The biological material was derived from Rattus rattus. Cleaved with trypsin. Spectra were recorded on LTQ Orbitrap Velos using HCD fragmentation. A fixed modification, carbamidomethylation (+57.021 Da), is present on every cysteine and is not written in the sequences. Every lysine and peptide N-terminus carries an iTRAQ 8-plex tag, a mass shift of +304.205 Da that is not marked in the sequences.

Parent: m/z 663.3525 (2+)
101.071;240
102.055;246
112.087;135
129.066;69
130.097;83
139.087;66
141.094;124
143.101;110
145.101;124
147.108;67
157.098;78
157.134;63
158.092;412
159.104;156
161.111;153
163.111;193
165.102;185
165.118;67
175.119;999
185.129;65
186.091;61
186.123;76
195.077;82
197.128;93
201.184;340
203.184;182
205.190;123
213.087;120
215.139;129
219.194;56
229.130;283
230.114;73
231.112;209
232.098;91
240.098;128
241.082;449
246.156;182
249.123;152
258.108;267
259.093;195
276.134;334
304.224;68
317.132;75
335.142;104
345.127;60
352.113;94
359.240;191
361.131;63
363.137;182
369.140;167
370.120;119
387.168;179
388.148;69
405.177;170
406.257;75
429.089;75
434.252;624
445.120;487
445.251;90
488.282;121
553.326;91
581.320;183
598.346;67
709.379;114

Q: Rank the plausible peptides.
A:
1. EFQEEIAR: 0.99

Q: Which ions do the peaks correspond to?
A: 101.07 immonium Q | 102.06 immonium E | 112.09 immonium R-17 | 158.09 y1-17 | 175.12 y1 | 229.13 y2-17 | 246.16 y2 | 359.24 y3 | 387.17 FQE-18 internal | 405.18 FQE internal | 406.26 a1 | 434.25 b1 | 488.28 y4 | 553.33 a2 | 581.32 b2 | 709.38 b3